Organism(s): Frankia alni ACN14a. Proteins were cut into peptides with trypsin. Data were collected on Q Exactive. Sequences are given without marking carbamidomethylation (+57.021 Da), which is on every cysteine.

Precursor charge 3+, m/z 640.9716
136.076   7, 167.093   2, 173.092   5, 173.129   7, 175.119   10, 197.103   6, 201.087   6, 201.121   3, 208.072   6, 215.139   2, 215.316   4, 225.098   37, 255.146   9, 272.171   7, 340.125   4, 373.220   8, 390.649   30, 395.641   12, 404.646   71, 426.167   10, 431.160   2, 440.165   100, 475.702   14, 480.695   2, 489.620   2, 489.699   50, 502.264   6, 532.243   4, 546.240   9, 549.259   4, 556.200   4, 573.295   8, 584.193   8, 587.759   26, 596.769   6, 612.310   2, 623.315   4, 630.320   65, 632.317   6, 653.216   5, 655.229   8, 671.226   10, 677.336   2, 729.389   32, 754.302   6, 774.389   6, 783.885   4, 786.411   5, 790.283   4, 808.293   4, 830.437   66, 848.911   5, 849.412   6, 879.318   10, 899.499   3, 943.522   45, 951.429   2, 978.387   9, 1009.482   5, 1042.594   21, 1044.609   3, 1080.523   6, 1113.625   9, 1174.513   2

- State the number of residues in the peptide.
  18 residues in total.

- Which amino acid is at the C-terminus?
  Arginine, written R.

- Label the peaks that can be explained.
  175.119 = y1, 272.171 = y2, 373.220 = y3, 502.264 = y4, 573.295 = y5, 630.320 = y6, 729.389 = y7, 830.437 = y8, 943.522 = y9, 1042.594 = y10, 1113.625 = y11, 848.911 = y16^2, 225.098 = b2, 340.125 = b3, 584.193 = b5, 671.226 = b6, 808.293 = b7, 404.646 = b7^2, 879.318 = b8, 440.165 = b8^2, 978.387 = b9, 489.699 = b9^2, 546.240 = b10^2, 596.769 = b11^2, 255.146 = y2-NH3, 612.310 = y6-H2O, 653.216 = b6-H2O, 790.283 = b7-H2O, 395.641 = b7-H2O^2, 431.160 = b8-H2O^2, 480.695 = b9-H2O^2, 1174.513 = b11-H2O, 587.759 = b11-H2O^2, 197.103 = a2, 556.200 = a5, 173.092 = internal-AE-CO, 201.087 = internal-AE, 215.139 = internal-IT, 849.412 = y16^2+i

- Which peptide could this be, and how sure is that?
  {"SHDDESHAVITVGAETPR": "near certain"}

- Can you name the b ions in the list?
  b2, b3, b5, b6, b7, b8, b9, b10 and b11.

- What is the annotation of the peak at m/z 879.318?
  The peak at m/z 879.318 belongs to b8, i.e. the first 8 residues (SHDDESHA), charge 1+.